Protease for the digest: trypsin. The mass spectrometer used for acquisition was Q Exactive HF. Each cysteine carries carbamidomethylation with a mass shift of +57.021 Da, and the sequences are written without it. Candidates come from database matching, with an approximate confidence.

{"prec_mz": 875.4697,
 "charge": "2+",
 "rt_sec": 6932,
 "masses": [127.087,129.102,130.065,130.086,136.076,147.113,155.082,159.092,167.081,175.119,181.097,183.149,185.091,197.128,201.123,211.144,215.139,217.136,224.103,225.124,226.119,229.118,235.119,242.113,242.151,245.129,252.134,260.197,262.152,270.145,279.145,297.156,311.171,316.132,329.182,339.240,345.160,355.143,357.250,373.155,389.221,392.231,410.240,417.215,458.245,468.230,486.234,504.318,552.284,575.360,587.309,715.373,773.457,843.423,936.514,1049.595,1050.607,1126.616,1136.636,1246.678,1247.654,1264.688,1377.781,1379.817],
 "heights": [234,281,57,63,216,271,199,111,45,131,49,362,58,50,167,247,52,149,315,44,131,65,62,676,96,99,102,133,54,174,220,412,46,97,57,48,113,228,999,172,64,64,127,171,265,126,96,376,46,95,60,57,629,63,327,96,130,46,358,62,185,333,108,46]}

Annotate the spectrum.
147.113 y1 +K | 260.197 y2 +L | 357.250 y3 +P | 504.318 y4 +F | 575.360 y5 +A | 773.457 y7 +PT | 936.514 y8 +Y | 1049.595 y9 +L | 1136.636 y10 +S | 1264.688 y11 +Q | 1377.781 y12 +I | 155.082 b2 +GP | 242.113 b3 +S | 373.155 b4 +M | 486.234 b5 +I | 129.102 y1-H2O | 130.086 y1-NH3 | 339.240 y3-H2O | 1246.678 y11-H2O | 224.103 b3-H2O | 355.143 b4-H2O | 468.230 b5-H2O | 127.087 a2 | 345.160 a4 | 458.245 a5 | 167.081 int. PS-H2O | 183.149 int. PL-CO | 185.091 int. PS | 201.123 int. SL | 211.144 int. PL | 242.151 int. IQ | 245.129 int. FP | 252.134 int. PTA-H2O | 270.145 int. PTA | 311.171 int. IQS-H2O | 316.132 int. PSM | 329.182 int. IQS | 417.215 int. PTAF | 136.076 imm Y

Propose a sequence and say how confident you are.
  GPSMIQSLYPTAFPLK (prob. 99%)

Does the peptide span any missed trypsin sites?
Zero.